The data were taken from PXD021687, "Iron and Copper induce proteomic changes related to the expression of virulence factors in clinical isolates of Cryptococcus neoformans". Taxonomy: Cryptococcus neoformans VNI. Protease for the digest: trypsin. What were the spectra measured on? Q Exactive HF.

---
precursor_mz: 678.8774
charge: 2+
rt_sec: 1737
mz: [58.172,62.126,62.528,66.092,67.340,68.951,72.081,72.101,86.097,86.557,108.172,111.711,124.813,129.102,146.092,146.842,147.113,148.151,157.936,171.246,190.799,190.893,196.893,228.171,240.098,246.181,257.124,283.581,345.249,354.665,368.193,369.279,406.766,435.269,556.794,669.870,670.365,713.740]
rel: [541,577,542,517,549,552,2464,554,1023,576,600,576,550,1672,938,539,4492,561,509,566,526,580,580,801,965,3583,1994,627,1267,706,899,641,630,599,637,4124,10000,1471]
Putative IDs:
#1 QQGVKDENIVVK | 90%
Formula: C58H101N17O20
Share of listed intensity explained: 65%
Bonds covered: 4 of 11
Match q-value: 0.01
Protein match: 6,7-dimethyl-8-ribityllumazine synthase (CNAG_05712, J9VTV6)
Protein's organism: Cryptococcus neoformans
Neutral mass: 1355.740 Da
Stretches of unproven order: G3-I9
Peak labels: 670.365: precursor-NH3++, 147.113: y1+, 669.870: precursor-H2O++, 246.181: y2+, 72.081: imm(V), 257.124: b2+, 129.102: y1-H2O+, 345.249: y3+, 86.097: imm(L/I), 240.098: b2-NH3+, 228.171: y2-H2O+